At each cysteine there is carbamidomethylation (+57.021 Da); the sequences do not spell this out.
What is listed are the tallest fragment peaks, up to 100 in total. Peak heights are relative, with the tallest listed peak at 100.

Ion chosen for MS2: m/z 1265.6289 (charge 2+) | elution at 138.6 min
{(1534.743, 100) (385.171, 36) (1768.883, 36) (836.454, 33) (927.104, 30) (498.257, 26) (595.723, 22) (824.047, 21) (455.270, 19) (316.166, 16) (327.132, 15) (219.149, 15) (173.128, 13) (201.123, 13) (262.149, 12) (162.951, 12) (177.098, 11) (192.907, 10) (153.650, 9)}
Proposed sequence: FVSISDLYAPNDLGSDSQVFISR 60% / anything else 40%
Neutral mass: 2529.243 Da
Labelled peaks: SI-CO internal = 173.13 | SI internal = 201.12 | a2 = 219.15 | y2 = 262.15 | b3-H2O = 316.17 | PND internal = 327.13 | y7 = 836.45 | y14 = 1534.74 | y16 = 1768.88

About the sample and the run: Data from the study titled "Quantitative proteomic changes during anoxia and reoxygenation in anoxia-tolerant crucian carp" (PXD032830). Conditions of this sample: organism: Carassius carassius. Protease used: trypsin. Instrument | Q Exactive.